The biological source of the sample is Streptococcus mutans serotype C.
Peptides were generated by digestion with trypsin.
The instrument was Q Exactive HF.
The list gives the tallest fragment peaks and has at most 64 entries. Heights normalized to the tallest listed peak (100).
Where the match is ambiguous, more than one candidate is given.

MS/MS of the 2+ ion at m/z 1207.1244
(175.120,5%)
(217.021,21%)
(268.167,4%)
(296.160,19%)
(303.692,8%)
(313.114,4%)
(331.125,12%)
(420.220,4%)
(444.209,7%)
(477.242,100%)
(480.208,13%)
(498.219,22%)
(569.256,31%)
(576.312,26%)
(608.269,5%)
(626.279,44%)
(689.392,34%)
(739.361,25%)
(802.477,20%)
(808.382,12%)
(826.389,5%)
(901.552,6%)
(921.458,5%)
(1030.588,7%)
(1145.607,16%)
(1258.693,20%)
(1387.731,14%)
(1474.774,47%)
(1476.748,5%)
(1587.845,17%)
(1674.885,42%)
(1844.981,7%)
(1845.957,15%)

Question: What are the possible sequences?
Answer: (-17.03)-QALSDAGLSLSEIDEVILVGGSTR - 99%

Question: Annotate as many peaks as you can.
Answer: 175.120 is y1, 420.220 is y4, 477.242 is y5, 576.312 is y6, 689.392 is y7, 802.477 is y8, 901.552 is y9, 1030.588 is y10, 1145.607 is y11, 1258.693 is y12, 1387.731 is y13, 1474.774 is y14, 1587.845 is y15, 1674.885 is y16, 1844.981 is y18, 296.160 is b3, 498.219 is b5, 569.256 is b6, 626.279 is b7, 739.361 is b8, 826.389 is b9, 480.208 is b5-18, 608.269 is b7-18, 808.382 is b9-18, 921.458 is b10-18, 268.167 is a3, 331.125 is int(SDAG)

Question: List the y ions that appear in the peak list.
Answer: y1, y4, y5, y6, y7, y8, y9, y10, y11, y12, y13, y14, y15, y16 and y18.

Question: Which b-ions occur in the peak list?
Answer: b3, b5, b6, b7, b8 and b9.

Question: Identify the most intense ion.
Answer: Assignment for m/z 477.242: y5, i.e. the last 5 residues (GGSTR), charge 1+.